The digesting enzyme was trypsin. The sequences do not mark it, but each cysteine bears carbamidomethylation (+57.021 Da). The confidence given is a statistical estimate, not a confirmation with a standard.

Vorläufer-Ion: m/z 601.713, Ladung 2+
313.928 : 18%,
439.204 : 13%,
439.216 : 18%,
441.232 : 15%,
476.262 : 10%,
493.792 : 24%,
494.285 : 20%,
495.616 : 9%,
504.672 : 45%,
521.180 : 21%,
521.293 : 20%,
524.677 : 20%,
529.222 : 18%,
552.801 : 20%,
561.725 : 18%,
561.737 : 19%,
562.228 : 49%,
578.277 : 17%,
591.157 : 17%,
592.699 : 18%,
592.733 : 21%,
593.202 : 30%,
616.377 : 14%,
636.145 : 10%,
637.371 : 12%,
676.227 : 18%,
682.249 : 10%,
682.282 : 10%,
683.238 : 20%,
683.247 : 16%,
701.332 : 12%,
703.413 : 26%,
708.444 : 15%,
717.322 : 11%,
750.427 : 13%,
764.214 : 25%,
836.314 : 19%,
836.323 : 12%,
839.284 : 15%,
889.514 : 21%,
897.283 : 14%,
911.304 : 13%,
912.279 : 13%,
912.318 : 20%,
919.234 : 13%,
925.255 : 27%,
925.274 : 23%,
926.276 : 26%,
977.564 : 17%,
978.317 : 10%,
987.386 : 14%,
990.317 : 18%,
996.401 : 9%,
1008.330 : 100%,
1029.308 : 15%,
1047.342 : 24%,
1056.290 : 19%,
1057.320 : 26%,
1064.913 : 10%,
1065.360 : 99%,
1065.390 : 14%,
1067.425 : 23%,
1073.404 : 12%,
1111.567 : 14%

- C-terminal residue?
  Lysine [K].

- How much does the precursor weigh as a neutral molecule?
  Mass (neutral) 1201.411 Da, computed as (m/z − 1.00728) × 2.

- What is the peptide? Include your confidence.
  HGPFY(ph)Y(ph)MK - 99%

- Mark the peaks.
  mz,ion
439.20,b4
504.67,y6++
521.18,y3
524.68,y7-NH3++
592.70,parent-H2O++
593.20,parent-NH3++
682.25,b5
764.21,y4
925.27,b6
926.28,b6 isotope
1008.33,y6
1056.29,b7
1065.36,y7

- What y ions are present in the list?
  y3, y4, y6 and y7.

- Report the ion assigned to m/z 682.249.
  m/z 682.249 represents b5, namely the first 5 residues (HGPFY), charge 1+.

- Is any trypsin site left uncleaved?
  Zero.